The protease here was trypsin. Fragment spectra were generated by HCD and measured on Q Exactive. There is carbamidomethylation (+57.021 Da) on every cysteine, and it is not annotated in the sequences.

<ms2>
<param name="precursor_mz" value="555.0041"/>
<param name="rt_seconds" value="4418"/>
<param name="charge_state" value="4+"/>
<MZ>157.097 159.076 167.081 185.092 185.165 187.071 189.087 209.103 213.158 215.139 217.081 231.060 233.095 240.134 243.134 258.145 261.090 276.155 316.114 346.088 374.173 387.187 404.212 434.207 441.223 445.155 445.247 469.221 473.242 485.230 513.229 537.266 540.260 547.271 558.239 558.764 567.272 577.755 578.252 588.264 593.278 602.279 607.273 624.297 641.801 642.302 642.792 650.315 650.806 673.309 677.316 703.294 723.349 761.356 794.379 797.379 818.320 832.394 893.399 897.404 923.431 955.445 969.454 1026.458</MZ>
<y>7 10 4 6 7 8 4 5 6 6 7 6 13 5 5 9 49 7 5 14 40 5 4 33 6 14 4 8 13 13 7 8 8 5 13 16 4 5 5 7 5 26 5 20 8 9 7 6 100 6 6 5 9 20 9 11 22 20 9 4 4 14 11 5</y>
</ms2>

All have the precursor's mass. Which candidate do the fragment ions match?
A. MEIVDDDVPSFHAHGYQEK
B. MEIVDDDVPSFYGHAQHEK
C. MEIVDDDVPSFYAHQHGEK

It's A: MEIVDDDVPSFHAHGYQEK. Ion matches (b and y): 18 for A, 13 for B and 13 for C.

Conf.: 99%
Peaks accounted for: y11++ 650.81, b2 261.09, b3 374.17, y11+++ 434.21, y10++ 602.28, b7 818.32, y6 761.36, y5 624.30, y7 832.39, y9++ 558.76, int VDDD 445.16, int DDD 346.09, y8++ 485.23, a2 233.10, b4 473.24, y8 969.45, y11-H2O++ iso1 642.30, y2-H2O 258.15, y11-H2O++ 641.80, int PSFH 469.22, int IV-CO 185.17, y2 276.16, int PS-CO 157.10, b5 588.26, int IV 213.16, int DD 231.06, int EI-CO 215.14, int PSFHAH 677.32, int PS 185.09, y10-H2O++ 593.28, int HA 209.10, y3-NH3 387.19, y5-NH3 607.27, b6 703.29, int EI 243.13, y4 567.27, y3 404.21, int PS-H2O 167.08, a4 445.25